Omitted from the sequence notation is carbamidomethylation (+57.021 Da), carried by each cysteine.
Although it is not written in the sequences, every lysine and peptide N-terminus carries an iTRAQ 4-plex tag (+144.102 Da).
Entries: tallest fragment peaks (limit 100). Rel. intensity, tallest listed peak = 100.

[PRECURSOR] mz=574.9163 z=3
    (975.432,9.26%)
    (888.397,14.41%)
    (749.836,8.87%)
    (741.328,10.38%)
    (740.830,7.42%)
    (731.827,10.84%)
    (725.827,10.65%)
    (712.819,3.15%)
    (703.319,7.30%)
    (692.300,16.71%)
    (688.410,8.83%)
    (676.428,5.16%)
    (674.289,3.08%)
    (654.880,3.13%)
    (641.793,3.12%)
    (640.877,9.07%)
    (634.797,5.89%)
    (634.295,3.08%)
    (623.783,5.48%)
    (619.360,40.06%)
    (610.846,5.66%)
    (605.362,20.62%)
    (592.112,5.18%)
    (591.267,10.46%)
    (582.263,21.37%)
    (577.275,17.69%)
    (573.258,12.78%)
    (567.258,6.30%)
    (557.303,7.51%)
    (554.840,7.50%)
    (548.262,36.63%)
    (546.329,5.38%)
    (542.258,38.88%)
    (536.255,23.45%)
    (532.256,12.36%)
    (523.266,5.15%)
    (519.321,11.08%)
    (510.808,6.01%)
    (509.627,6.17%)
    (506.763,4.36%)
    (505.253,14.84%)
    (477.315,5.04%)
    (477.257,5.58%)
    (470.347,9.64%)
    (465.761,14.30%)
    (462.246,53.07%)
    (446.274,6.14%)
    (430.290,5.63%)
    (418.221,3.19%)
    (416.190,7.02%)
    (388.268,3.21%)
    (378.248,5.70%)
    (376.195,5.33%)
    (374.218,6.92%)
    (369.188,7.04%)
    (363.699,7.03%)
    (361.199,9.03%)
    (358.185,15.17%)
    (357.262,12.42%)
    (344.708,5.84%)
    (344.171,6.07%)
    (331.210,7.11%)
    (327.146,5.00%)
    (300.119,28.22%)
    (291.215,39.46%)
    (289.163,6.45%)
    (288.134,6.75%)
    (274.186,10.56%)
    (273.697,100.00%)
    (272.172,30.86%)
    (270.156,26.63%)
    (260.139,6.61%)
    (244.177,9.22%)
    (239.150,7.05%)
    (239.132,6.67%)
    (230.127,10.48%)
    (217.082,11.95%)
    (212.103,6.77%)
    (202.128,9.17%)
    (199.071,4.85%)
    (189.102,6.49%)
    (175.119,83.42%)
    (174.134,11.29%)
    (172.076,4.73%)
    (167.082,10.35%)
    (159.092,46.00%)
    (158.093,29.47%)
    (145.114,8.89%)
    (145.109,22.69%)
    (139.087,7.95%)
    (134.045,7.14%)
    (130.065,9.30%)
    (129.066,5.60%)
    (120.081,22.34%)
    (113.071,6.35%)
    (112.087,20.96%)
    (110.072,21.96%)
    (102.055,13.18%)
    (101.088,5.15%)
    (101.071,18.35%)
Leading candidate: GSS(+79.97)FQSGRDDTWR
Confidence in the match: 55%
Other candidates: GSSFQS(+79.97)GRDDTWR, probability 45%
The fragments leave the site open.
From protein: Exocyst complex component 2 (Exoc2, Q9D4H1) | Protein positions: 430-442 | Organism: Mus musculus
Peak annotations (first sequence):
  101.071 Q immonium
  112.087 R-NH3 immonium
  120.081 F immonium
  145.109 intact tag
  158.093 y1-NH3
  159.092 W immonium
  174.134 a1
  175.119 y1
  202.128 b1
  289.163 b2
  344.171 y2-NH3
  358.185 b3-H3PO4
  361.199 y2
  416.190 y6-NH3²⁺
  462.246 y3
  505.253 b4-H3PO4
  542.258 prec-H3PO4³⁺
  577.275 y4
  582.263 b10-H3PO4²⁺
  634.295 y10²⁺
  674.289 y5-H2O
  692.300 y5
  725.827 b12-H3PO4²⁺
  888.397 y7-NH3
  975.432 y8-NH3

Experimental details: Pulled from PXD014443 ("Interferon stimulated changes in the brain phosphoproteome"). Sample source (organism): Mus musculus. The sample: material: primary astrocytes; extract: singly phosphorylated peptides; fraction: 2. The protease used was trypsin. Acquired on Q Exactive.